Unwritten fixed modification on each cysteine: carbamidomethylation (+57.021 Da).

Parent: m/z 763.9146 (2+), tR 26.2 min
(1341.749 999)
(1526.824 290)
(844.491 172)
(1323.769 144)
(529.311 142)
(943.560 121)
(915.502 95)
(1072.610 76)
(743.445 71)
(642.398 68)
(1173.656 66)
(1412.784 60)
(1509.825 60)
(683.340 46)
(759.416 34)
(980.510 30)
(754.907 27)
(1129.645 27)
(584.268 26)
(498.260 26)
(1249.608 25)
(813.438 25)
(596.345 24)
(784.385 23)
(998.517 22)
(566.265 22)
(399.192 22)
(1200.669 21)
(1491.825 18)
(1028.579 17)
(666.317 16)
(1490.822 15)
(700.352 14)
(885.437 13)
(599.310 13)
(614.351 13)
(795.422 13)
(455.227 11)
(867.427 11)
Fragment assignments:
internal PATE	399.192
b5	455.227
internal PATEV	498.260
y5	529.311
b6-H2O	566.265
b6	584.268
internal PATEVT	599.310
y6	642.398
b7-NH3	666.317
b7	683.340
y7	743.445
precursor-H2O(2+)	754.907
b8	784.385
y8	844.491
b9-H2O	867.427
b9	885.437
y9	943.560
b10-H2O	980.510
b10	998.517
y10	1072.610
y11	1173.656
y13	1341.749
y14	1412.784
precursor	1526.824
Peptide candidates:
1. NAPATEVTTLPSGLR: 99%
Modifications: none | Monoisotopic mass: 1525.8100 Da | Precursor error: +3.0 ppm | Explained intensity: 81% | Bond coverage: 9 of 14 | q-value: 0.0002 | Neutral mass: 1525.815 Da

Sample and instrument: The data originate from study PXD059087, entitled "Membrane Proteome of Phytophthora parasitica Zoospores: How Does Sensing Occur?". Species sampled: Phytophthora nicotianae. Conditions of this sample: material: zoospore flagella membrane fraction; time: zoospore stage; medium: V8 liquid medium, then 2% water agar for 7 days, zoospores released in water; extract: membrane-enriched (Mem-PER), SDS-PAGE gel band in-gel tryptic digest. Protease used: trypsin. Spectrometer: timsTOF Pro.